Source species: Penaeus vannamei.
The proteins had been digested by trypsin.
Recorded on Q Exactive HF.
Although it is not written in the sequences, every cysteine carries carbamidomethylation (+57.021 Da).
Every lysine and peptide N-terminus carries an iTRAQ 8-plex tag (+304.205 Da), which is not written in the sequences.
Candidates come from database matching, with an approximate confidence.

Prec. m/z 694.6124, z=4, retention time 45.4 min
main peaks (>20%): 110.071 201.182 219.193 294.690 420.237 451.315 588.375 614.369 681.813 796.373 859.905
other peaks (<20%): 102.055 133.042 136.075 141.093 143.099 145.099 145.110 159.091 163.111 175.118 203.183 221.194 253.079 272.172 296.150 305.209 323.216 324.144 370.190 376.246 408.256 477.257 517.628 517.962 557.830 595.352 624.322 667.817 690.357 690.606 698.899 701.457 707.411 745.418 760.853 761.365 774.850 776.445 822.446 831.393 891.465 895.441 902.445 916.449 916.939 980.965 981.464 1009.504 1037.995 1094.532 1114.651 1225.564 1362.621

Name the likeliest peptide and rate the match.
DGFGDVNSEHWLGLENLHK - high

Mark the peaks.
451.315 -> y1 | 588.375 -> y2 | 294.690 -> y2²⁺ | 701.457 -> y3 | 408.256 -> y4²⁺ | 1114.651 -> y7 | 557.830 -> y7²⁺ | 614.369 -> y8²⁺ | 707.411 -> y9²⁺ | 517.628 -> y10³⁺ | 420.237 -> b1 | 477.257 -> b2 | 624.322 -> b3 | 796.373 -> b5 | 895.441 -> b6 | 1225.564 -> b9 | 1362.621 -> b10 | 681.813 -> b10²⁺ | 774.850 -> b11²⁺ | 831.393 -> b12²⁺ | 859.905 -> b13²⁺ | 916.449 -> b14²⁺ | 980.965 -> b15²⁺ | 1037.995 -> b16²⁺ | 1094.532 -> b17²⁺ | 698.899 -> y9-NH3²⁺ | 690.357 -> prec-NH3⁴⁺ | 296.150 -> int HW-CO | 324.144 -> int HW | 102.055 -> immonium E | 110.071 -> immonium H | 159.091 -> immonium W | 517.962 -> y10³⁺+i | 690.606 -> prec-NH3⁴⁺+i | 981.464 -> b15²⁺+i

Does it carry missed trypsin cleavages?
None were missed.

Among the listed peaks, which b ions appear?
b1, b2, b3, b5, b6, b9, b10, b11, b12, b13, b14, b15, b16 and b17.